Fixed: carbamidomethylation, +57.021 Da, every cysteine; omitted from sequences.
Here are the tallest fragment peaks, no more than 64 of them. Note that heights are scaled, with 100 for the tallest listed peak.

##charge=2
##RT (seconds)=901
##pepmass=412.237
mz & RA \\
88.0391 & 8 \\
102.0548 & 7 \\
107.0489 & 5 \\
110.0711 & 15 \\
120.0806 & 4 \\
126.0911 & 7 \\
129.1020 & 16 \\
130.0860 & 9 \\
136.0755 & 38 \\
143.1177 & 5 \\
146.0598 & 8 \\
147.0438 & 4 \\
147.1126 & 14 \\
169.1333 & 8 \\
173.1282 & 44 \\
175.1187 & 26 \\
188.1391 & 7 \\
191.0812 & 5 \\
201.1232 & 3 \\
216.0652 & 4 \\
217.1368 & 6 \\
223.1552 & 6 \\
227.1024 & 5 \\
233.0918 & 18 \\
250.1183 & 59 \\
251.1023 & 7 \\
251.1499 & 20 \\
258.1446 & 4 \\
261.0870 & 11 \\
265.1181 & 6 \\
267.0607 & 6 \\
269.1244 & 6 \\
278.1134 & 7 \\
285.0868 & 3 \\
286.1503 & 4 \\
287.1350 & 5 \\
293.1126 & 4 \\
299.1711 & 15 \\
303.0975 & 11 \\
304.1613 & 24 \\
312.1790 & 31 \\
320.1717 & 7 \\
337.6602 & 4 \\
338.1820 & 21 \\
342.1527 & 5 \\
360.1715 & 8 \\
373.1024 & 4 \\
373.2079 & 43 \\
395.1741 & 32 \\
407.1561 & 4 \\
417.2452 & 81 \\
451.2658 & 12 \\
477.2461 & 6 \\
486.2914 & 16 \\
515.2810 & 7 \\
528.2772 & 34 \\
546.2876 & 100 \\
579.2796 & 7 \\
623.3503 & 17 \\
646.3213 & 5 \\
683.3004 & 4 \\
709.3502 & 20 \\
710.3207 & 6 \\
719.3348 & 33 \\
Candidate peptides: {"SIHLPEK": "confident"}
PTMs: none | Formula: C37H62N10O11 | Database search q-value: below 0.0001 | Source protein: Zinc finger protein Aiolos (IKZF3, Q9UKT9) | Location: 363-369
Marked peaks: a2 (173.1282); y3 (373.2079); y5^2 (312.1790); b3 (338.1820); y5 (623.3503); y4 (486.2914); y1-H2O (129.1020); immonium H (110.0711); y1 (147.1126); b4 (451.2658); y1-NH3 (130.0860); b3-H2O (320.1717); immonium E (102.0548); HLPE internal (477.2461); y2-H2O (258.1446); b2 (201.1232)

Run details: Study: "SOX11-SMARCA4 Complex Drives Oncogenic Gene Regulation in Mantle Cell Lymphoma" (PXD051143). The biological source of the sample is Homo sapiens. Conditions of this sample: strain: JVM2; material: nuclear protein extract; genotype: BioID2-SOX11 fusion; treatment: doxycycline 0.1 ug/mL and biotin 50 uM; time: 24 h; extract: streptavidin pull-down of biotinylated proteins. Protease used: trypsin. The spectra come from Orbitrap Fusion Lumos, and fragmentation was by HCD.